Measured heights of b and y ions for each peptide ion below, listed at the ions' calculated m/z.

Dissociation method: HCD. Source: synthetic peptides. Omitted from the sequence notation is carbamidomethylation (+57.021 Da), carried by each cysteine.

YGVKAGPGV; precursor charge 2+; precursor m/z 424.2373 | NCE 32
118.086,21 [y1]
175.108,2 [y2]
221.092,25 [b2]
272.160,26 [y3]
329.182,16 [y4]
400.219,15 [y5]
519.293,2 [b5]
528.314,47 [y6]
576.314,18 [b6]
627.382,29 [y7]
684.404,100 [y8]
730.388,13 [b8]

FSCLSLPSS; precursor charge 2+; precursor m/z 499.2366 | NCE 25
106.050,29 [y1]
235.108,37 [b2]
290.135,100 [y3]
395.138,17 [b3]
508.222,11 [b4]
708.339,36 [b6]

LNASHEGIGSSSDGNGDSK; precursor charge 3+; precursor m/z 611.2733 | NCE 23
147.113,2 [y1]
228.134,42 [b2]
234.145,24 [y2]
299.171,10 [b3]
346.646,4 [y7²⁺]
349.172,2 [y3]
355.167,1 [b7²⁺]
390.162,21 [y8²⁺]
406.193,11 [y4]
411.709,14 [b8²⁺]
433.678,41 [y9²⁺]
440.220,19 [b9²⁺]
477.194,21 [y10²⁺]
483.736,29 [b10²⁺]
505.705,32 [y11²⁺]
520.236,8 [y5]
523.262,5 [b5]
527.252,21 [b11²⁺]
562.247,16 [y12²⁺]
570.768,12 [b12²⁺]
577.258,57 [y6]
590.757,2 [y13²⁺]
628.281,32 [b13²⁺]
652.305,5 [b6]
655.279,1 [y14²⁺]
692.285,73 [y7]
709.326,19 [b7]
713.813,5 [b15²⁺]
723.808,6 [y15²⁺]
767.324,20 [y16²⁺]
779.317,93 [y8]
799.838,17 [b17²⁺]
802.843,100 [y17²⁺]
822.410,46 [b8]
843.354,4 [b18²⁺]
859.864,56 [y18²⁺]
866.349,58 [y9]
879.432,26 [b9]
953.381,17 [y10]
966.464,18 [b10]
1010.402,36 [y11]
1053.496,8 [b11]

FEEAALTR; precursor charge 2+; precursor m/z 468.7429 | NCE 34
175.119,65 [y1]
276.167,13 [y2]
277.118,34 [b2]
389.251,14 [y3]
460.288,25 [y4]
531.325,53 [y5]
660.367,100 [y6]
789.410,31 [y7]

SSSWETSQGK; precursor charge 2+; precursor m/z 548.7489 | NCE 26
147.113,2 [y1]
175.071,28 [b2]
204.134,12 [y2]
262.103,5 [b3]
332.193,5 [y3]
418.201,15 [y7²⁺]
419.225,18 [y4]
448.183,5 [b4]
461.717,27 [y8²⁺]
505.233,6 [y9²⁺]
520.273,51 [y5]
577.225,4 [b5]
649.315,100 [y6]
678.273,1 [b6]
765.305,1 [b7]
835.394,54 [y7]
893.364,1 [b8]
922.427,60 [y8]
950.385,1 [b9]
1009.458,3 [y9]